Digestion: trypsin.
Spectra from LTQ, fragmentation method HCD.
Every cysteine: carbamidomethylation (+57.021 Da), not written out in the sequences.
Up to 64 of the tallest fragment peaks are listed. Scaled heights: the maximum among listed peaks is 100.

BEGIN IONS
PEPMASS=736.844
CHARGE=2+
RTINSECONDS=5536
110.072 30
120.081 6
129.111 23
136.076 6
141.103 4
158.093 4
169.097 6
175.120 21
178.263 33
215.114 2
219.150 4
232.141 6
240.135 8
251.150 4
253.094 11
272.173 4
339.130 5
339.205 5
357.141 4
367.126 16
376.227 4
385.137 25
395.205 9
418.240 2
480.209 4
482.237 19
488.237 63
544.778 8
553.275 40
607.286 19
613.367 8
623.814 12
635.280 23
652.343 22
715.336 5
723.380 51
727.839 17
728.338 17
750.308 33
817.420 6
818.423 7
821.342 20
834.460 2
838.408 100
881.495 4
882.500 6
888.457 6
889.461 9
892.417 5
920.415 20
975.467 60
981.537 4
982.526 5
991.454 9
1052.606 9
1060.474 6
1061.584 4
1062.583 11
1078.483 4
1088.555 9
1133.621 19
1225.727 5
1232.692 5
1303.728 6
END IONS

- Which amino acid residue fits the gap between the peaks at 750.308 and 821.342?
  They sit 71.034 apart, and that matches alanine (A) (residue mass 71.037).

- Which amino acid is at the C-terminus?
  Arginine (R).

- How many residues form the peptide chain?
  A total of 14 residues.

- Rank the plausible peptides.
  [Gln->pyro-Glu]-QDGTLHDAVASYGR (99%)

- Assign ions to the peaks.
  110.072 = immonium H; 136.076 = immonium Y; 158.093 = y1-17; 175.120 = y1; 215.114 = y2-17; 232.141 = y2; 251.150 = internal-LH; 253.094 = internal-HD; 357.141 = a4; 367.126 = b4-18; 385.137 = b4; 395.205 = y3; 480.209 = b5-18; 482.237 = y4; 488.237 = y9^2; 544.778 = y10^2; 553.275 = y5; 607.286 = a6; 623.814 = y12^2; 635.280 = b6; 652.343 = y6; 723.380 = y7; 727.839 = p-18^2; 728.338 = p-17^2; 750.308 = b7; 821.342 = b8; 838.408 = y8; 892.417 = a9; 920.415 = b9; 975.467 = y9; 991.454 = b10; 1060.474 = b11-18; 1078.483 = b11; 1088.555 = y10

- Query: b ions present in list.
  b4, b6, b7, b8, b9, b10 and b11.